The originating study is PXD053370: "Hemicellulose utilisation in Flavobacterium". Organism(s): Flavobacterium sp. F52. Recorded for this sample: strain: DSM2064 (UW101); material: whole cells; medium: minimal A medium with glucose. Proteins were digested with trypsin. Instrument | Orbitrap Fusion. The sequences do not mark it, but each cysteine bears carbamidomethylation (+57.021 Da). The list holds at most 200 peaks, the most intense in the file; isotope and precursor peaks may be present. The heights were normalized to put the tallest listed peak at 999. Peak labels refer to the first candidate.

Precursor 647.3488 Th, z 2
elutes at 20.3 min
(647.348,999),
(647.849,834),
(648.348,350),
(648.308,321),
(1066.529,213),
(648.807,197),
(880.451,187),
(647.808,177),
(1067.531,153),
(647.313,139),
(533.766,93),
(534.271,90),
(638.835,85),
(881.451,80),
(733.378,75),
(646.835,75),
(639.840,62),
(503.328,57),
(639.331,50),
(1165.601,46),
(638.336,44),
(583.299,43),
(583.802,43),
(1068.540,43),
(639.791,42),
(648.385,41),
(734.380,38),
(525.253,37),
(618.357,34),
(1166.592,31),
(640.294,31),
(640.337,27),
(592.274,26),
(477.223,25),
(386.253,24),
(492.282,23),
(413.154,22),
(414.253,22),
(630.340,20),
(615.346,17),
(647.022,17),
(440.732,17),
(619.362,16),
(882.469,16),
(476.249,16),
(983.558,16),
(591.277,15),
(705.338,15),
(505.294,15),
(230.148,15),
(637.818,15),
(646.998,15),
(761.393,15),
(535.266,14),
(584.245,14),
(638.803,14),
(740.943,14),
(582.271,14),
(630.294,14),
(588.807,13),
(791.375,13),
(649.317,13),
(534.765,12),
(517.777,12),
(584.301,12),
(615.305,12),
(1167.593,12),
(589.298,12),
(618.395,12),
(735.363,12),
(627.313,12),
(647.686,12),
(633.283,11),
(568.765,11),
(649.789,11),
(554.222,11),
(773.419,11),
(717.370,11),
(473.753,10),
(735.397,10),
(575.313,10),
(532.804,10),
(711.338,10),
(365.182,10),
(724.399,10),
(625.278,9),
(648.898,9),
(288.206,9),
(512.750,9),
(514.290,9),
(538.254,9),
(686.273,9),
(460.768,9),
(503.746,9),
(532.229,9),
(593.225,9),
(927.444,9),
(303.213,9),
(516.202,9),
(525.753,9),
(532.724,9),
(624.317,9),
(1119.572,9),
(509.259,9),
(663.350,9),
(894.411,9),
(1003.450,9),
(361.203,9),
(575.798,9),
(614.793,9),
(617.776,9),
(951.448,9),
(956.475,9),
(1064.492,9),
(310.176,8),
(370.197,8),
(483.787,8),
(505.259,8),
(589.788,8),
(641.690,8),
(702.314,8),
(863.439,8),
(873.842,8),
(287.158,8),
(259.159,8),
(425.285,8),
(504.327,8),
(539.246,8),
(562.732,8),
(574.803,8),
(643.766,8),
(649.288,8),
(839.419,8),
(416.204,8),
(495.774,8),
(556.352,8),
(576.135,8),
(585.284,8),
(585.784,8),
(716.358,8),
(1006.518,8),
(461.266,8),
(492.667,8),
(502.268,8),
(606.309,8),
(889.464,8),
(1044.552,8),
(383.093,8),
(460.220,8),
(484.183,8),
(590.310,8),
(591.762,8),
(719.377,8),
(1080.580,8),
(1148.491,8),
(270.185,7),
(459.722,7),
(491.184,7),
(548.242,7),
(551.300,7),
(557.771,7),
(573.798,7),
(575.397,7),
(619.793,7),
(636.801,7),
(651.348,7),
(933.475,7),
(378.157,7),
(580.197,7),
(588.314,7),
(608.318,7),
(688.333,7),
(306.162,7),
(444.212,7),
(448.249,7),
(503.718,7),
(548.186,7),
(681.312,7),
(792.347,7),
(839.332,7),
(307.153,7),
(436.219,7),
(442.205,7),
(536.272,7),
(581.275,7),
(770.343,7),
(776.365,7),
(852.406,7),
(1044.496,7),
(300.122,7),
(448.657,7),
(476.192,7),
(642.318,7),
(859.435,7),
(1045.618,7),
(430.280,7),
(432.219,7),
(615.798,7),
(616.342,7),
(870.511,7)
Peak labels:
y(2): 303.213
a(3): 386.253
b(3): 414.253
y(7)-NH3^2+: 432.219
y(7)^2+: 440.732
y(4): 503.328
y(4) isotope: 504.327
y(8)-NH3^2+: 525.253
y(8)-NH3^2+ isotope: 525.753
y(8)^2+: 533.766
y(8)^2+ isotope: 534.271
y(9)^2+: 583.299
y(9)^2+ isotope: 583.802
y(9)^2+ 2nd isotope: 584.301
y(5): 618.357
y(5) isotope: 619.362
prec-H2O^2+: 638.336
prec-NH3^2+: 638.835
prec-NH3^2+ isotope: 639.331
prec^2+: 647.348
prec^2+ isotope: 647.849
prec^2+ 2nd isotope: 648.348
y(6)-NH3: 716.358
y(6): 733.378
y(6) isotope: 734.380
b(6): 791.375
y(7)-NH3: 863.439
y(7): 880.451
y(7) isotope: 881.451
y(8): 1066.529
y(8) isotope: 1067.531
y(8) 2nd isotope: 1068.540
b(9): 1119.572
y(9): 1165.601
Peptide: KVWFDDTVKR
P(correct): 0.99
Formula: C60H92N16O16
Precursor error: -3.6 ppm
Explained intensity: 59%
Observed mass: 1292.683 Da
Residues the ladder does not order: T7-V8